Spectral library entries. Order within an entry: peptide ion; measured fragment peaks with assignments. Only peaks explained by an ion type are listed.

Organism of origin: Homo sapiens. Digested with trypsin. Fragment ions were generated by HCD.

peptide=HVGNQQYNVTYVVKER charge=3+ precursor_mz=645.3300
101.071   19 imm. Q; 102.055   8 imm. E; 110.072   68 imm. H; 136.076   100 imm. Y; 158.092   8 y1-NH3+; 173.128   30 internal VT-CO; 175.119   48 y1+; 183.113   30 internal VT-H2O;
201.123   26 internal VT; 209.140   40 a2+; 237.133   27 b2+; 260.119   9 b5-NH3++; 265.117   10 internal TY; 268.632   17 b5++; 278.113   10 internal YN; 304.161   8 y2+;
332.662   8 b6++; 364.188   8 internal VTY; 408.198   15 b4+; 415.228   11 y3-NH3+; 432.256   19 y3+; 531.324   34 y4+; 536.255   17 b5+; 630.393   39 y5+;
647.285   11 b6-NH3+; 664.315   39 b6+; 793.457   44 y6+; 827.376   12 b7+; 894.503   55 y7+; 941.420   21 b8+; 993.573   12 y8+; 1107.620   13 y9+
Reliability: probable